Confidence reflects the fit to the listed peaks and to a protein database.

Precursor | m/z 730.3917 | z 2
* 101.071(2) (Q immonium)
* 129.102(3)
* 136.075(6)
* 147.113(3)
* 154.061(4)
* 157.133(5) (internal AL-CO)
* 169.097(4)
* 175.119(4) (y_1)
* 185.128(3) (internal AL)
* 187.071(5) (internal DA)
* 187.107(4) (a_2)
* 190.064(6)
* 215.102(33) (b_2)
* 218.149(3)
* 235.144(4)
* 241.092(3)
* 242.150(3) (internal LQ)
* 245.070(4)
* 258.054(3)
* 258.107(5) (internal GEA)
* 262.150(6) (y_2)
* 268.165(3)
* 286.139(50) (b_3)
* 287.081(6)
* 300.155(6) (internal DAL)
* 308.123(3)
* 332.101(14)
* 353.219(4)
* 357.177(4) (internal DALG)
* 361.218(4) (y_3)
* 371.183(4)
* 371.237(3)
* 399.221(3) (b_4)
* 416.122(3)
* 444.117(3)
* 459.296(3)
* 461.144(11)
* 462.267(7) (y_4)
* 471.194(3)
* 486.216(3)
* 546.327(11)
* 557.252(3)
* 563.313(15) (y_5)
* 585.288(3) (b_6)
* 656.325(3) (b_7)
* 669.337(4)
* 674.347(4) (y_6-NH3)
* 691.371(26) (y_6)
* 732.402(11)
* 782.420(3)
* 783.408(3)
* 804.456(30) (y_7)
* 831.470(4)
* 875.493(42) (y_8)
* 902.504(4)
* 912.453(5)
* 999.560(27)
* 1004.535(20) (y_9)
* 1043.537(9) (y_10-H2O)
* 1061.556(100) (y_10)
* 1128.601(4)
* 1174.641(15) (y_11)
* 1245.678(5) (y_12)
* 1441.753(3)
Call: VDALGEALQTTVSR (confidence 0.99)
Modifications: none
Formula: C61H106N18O23
Error: +0.7 ppm
Stretches of unproven order: V1-D2

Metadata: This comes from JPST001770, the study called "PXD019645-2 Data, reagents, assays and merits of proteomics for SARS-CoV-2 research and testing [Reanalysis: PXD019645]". Digestion: trypsin. The instrument used was Orbitrap Fusion Lumos.